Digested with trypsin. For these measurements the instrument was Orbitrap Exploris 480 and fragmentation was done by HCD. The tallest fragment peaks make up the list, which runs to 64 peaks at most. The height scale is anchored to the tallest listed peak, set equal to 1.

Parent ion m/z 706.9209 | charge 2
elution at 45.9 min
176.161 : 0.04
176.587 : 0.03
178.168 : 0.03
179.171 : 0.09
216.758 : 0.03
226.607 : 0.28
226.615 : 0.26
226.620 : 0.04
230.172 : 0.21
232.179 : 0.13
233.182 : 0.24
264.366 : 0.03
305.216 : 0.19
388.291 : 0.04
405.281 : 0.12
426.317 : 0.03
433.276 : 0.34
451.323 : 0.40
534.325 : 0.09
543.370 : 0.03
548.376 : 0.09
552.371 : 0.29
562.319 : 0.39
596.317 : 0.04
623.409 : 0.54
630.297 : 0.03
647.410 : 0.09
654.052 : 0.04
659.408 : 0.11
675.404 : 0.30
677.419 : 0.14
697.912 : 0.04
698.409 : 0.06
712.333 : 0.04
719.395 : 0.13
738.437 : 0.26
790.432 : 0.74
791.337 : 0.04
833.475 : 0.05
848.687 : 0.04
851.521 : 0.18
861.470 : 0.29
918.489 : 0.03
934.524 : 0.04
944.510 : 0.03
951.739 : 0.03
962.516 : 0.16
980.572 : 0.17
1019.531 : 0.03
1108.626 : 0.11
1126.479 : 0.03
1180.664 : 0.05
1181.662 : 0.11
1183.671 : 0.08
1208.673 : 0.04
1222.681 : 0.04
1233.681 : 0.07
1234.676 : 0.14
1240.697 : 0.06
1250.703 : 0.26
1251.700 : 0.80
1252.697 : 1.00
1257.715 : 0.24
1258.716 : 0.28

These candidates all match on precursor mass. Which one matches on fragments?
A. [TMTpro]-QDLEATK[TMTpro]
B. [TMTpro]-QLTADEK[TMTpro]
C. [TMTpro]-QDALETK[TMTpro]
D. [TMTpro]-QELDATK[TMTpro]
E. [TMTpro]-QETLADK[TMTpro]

Answer: D ([TMTpro]-QELDATK[TMTpro]). The number of matched b and y ions is 8 for A, 6 for B, 6 for C, 12 for D and 6 for E.

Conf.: 99%
Ion assignments: 305.216 = intact tag; 405.281 = a1; 433.276 = b1; 451.323 = y1; 534.325 = a2; 552.371 = y2; 562.319 = b2; 623.409 = y3; 647.410 = a3; 675.404 = b3; 697.912 = p-H2O++; 698.409 = p-NH3++; 738.437 = y4; 790.432 = b4; 833.475 = a5; 851.521 = y5; 861.470 = b5; 934.524 = a6; 944.510 = b6-H2O; 962.516 = b6; 980.572 = y6